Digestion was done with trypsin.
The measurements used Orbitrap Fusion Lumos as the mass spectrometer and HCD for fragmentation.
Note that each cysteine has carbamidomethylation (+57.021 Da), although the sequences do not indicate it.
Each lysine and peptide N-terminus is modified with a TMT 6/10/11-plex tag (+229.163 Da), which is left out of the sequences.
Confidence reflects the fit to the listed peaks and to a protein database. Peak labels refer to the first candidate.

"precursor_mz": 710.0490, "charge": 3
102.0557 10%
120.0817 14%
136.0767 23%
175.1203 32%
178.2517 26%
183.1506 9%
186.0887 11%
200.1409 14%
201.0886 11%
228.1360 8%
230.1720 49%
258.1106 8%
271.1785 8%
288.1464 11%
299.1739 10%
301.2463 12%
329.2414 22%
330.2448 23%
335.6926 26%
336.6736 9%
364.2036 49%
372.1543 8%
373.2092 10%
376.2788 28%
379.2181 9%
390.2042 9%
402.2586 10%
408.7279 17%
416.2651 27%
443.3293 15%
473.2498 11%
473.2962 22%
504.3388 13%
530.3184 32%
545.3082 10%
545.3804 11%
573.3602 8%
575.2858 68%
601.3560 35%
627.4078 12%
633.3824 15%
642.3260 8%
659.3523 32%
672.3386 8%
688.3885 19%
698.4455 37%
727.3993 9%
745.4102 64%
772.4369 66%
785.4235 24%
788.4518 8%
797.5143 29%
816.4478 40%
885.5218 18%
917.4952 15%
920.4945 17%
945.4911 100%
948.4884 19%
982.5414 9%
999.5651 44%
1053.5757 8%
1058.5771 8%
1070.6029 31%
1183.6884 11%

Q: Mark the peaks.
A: y1 +K = 376.2788 | y2 +Q = 504.3388 | y3 +E = 633.3824 | y6 +GTE = 920.4945 | b1 +C = 390.2042 | b3 +AN = 575.2858 | b4 +P = 672.3386 | b5 +I = 785.4235 | b6 +Y = 948.4884 | immonium E = 102.0557 | immonium F = 120.0817 | immonium Y = 136.0767 | intact tag = 230.1720

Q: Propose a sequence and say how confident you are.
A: CANPIYLFGTEEQK
Confidence: 99%

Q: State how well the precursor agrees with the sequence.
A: Theoretical m/z 710.0432; mass error +8.2 ppm.

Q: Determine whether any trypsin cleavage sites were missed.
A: Count: 0.

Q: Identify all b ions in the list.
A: b1, b3, b4, b5 and b6.

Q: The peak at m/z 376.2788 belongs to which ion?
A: m/z 376.2788 is identified as y1, representing the last residue (K), charge 1+.